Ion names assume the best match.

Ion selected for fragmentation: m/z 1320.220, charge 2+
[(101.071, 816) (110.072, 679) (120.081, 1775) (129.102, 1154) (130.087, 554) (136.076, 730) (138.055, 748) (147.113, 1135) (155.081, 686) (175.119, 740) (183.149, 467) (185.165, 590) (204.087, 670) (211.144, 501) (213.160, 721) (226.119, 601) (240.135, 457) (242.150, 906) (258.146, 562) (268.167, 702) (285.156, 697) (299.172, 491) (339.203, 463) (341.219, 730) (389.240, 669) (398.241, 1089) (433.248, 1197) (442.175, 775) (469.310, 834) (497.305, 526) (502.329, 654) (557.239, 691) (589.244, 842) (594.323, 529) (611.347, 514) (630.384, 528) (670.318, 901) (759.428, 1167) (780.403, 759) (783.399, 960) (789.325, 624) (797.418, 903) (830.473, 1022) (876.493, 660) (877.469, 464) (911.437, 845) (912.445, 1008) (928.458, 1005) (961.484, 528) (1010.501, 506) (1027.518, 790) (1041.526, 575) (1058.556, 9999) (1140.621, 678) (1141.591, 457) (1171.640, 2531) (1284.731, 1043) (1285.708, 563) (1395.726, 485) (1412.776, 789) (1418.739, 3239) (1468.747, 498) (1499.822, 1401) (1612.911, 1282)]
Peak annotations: 1058.556 y9, 1171.640 y10, 1499.822 y13, 1612.911 y14, 759.428 y6, 129.102 y1-H2O, 147.113 y1, 398.241 b4, 1284.731 y11, 830.473 y7, 928.458 b9, 242.150 int(LQ), 797.418 b8, 911.437 b9-NH3, 101.071 immonium Q, 1027.518 b10, 1412.776 y12, 780.403 b8-NH3, 341.219 b3, 213.160 b2, 285.156 int(QGV), 557.239 int(PMAEQ), 1140.621 b11, 389.240 y3, 502.329 y4, 185.165 a2, 1041.526 y9-NH3, 258.146 y2-H2O, 130.087 y1-NH3, 594.323 b6-NH3, 630.384 y5, 497.305 b5, 611.347 b6, 1010.501 b10-NH3, 211.144 int(LP), 299.172 int(LQG), 183.149 int(LP-CO), 1141.591 y21-NH3++
Top hit: VLQGVNGEMVLSQLLPMAEQLLEK (0.99)
Modified residues: none; Formula: C116H199N29O36S2; Monoisotopic mass: 2638.4074 Da; Share of listed intensity explained: 65%; Backbone bonds with an ion: 19 of 23; Source protein: HEAT repeat-containing protein 1 (HEATR1, Q9H583); Location: 1021-1044; Organism: Homo sapiens; Precursor neutral mass: 2638.425 Da; Order not shown by the fragments: V1-L2, G7-E8, P16-M17, L22-E23

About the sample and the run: Species of origin: Homo sapiens. Recorded for this sample: material: cell line; strain: SNU119. Peptides were generated by digestion with trypsin. The fragments were produced by HCD.